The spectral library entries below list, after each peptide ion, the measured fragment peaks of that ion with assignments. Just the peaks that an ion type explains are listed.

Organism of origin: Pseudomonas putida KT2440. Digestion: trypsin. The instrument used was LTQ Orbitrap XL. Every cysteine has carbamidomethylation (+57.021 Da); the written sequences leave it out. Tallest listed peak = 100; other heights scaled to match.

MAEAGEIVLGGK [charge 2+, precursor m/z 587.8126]
84.081 | 31.8 (imm(K-NH3))
86.097 | 69.5 (imm(L/I))
104.053 | 57.2 (imm(M))
129.102 | 100.0 (y1-H2O)
147.112 | 34.0 (y1)
175.090 | 92.4 (a2)
201.086 | 17.0 (internal AE)
203.085 | 67.6 (b2)
261.155 | 17.6 (y3)
332.128 | 8.3 (b3)
374.239 | 29.1 (y4)
772.462 | 31.1 (y8)
843.490 | 30.8 (y9)
972.542 | 30.0 (y10)
Est. probability: 0.99

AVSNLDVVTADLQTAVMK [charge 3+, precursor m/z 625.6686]
129.103 | 5.8 (y1-H2O)
143.118 | 100.0 (a2)
145.097 | 12.7 (internal TA-CO)
147.113 | 5.8 (y1)
171.112 | 37.3 (b2)
173.091 | 12.0 (internal TA)
173.129 | 5.2 (internal VT-CO)
201.123 | 19.0 (internal VT)
202.081 | 21.5 (internal SN)
278.153 | 32.0 (y2)
288.119 | 20.6 (internal TAD)
377.221 | 11.0 (y3)
430.192 | 22.5 (internal SNLD)
448.258 | 10.3 (y4)
549.306 | 43.6 (y5)
583.272 | 4.9 (b6-NH3)
600.297 | 32.2 (b6)
660.344 | 5.8 (y6-NH3)
677.364 | 37.4 (y6)
682.338 | 10.6 (b7-NH3)
699.367 | 26.0 (b7)
790.452 | 21.2 (y7)
905.478 | 56.7 (y8)
976.517 | 28.5 (y9)
1077.556 | 44.0 (y10)
1176.630 | 5.0 (y11)
Est. probability: 0.99